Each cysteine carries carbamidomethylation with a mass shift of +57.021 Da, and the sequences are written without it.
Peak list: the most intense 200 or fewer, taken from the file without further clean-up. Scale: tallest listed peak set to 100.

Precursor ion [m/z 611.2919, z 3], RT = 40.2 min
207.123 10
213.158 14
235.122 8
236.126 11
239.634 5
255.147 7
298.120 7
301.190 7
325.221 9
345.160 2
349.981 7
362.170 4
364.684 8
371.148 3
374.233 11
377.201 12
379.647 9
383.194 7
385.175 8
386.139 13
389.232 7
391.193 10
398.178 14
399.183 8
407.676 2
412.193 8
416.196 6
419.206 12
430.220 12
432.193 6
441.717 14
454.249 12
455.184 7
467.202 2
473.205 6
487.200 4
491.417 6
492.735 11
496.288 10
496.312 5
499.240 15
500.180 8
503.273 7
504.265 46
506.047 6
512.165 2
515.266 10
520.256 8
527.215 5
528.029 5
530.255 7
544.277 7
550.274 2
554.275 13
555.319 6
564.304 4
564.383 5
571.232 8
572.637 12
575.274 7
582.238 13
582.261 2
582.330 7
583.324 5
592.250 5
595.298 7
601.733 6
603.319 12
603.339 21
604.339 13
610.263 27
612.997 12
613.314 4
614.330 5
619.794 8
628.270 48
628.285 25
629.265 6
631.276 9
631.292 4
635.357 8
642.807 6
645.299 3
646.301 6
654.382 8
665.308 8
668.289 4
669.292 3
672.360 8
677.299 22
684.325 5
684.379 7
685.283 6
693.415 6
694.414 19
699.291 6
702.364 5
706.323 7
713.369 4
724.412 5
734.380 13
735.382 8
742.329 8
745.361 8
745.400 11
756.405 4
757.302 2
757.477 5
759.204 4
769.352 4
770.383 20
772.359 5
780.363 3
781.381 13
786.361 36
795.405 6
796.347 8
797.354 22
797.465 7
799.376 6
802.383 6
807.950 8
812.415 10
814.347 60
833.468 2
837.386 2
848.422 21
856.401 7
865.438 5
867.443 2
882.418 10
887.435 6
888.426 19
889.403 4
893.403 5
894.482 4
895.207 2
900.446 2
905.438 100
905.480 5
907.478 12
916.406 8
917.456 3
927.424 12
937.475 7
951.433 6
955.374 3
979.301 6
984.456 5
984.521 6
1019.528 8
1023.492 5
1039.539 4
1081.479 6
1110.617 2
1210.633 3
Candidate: HPYTEWLGNMVDLEK (prob. 99%)
Modified residues: none
Elemental formula: C83H122N20O25S
Precursor error: -3.9 ppm
Cleavages seen: 10 of 14
Species: Caulobacter vibrioides
Measured neutral mass: 1830.854 Da
Ion assignments:
389.232  y3
504.265  y4
603.339  y5
734.380  y6
848.422  y7
905.438  y8
799.376  y13(2+)
235.122  b2
398.178  b3
628.270  b5
814.347  b6
407.676  b6(2+)
927.424  b7
984.456  b8
492.735  b8(2+)
416.196  y7-NH3(2+)
887.435  y8-H2O
888.426  y8-NH3
796.347  b6-H2O
1081.479  b9-NH3
207.123  a2
345.160  int. NMV
362.170  int. PYT
530.255  int. TEWL
399.183  b3 isotope
604.339  y5 isotope
735.382  y6 isotope

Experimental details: Organism of origin: Caulobacter vibrioides NA1000. The sample: strain: NA1000; material: whole cells. Cleavage enzyme: trypsin. Spectra were acquired on timsTOF Pro.